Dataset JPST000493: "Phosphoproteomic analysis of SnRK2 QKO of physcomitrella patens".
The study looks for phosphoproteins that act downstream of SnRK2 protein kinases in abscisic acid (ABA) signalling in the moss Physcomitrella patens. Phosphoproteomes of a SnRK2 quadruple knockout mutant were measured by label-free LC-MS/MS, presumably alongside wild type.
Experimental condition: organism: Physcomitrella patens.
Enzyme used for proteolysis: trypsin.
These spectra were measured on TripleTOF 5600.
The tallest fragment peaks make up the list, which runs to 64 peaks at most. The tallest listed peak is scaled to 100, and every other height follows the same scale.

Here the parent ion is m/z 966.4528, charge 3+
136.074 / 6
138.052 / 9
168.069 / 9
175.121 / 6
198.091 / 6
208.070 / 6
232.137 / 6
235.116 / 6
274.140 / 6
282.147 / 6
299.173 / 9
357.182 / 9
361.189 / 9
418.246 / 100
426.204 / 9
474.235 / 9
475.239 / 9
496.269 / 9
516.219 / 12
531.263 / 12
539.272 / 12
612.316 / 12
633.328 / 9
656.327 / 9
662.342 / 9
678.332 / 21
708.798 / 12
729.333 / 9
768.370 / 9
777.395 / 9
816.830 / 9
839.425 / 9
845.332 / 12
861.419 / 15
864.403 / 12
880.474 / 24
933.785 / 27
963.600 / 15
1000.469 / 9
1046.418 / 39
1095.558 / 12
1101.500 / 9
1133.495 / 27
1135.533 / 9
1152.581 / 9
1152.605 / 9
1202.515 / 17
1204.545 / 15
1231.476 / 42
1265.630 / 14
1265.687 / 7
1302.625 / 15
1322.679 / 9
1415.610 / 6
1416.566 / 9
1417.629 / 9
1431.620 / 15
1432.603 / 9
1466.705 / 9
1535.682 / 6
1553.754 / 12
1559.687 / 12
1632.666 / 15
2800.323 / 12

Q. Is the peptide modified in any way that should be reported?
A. Yes, the peptide has phosphorylation on S22.

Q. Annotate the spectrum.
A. 175.121 y1, 232.137 y2, 474.235 y5, 531.263 y6, 678.332 y7, 845.332 y8, 1046.418 y10, 1231.476 y12, 1431.620 y14, 1632.666 y17, 816.830 y17++, 426.204 b4, 880.474 b8, 1095.558 b10, 1152.581 b11, 633.328 b12++, 1322.679 b13, 1553.754 b16, 777.395 b16++, 1133.495 y12-H3PO4, 475.239 b9-H2O++, 539.272 b10-H2O++, 1135.533 b11-NH3, 768.370 b16-H2O++, 1101.500 b22-H2O++, 933.785 p-H3PO4+++, 299.173 internal QGL

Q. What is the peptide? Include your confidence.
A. RPGDLQNVSQGLGGSSLGQSNS(ph)FGGGQGR [highly likely]; RPGDLQNVSQGLGGSSLGQS(ph)NSFGGGQGR [less likely]
The site of the modification is ambiguous.

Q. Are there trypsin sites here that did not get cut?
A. None present.

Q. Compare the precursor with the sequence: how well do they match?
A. By calculation the m/z is 966.4477, which means an error of +5.3 ppm.

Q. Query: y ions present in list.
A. y1, y2, y5, y6, y7, y8, y10, y12, y14 and y17.

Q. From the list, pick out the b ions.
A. b4, b8, b10, b11, b12, b13 and b16.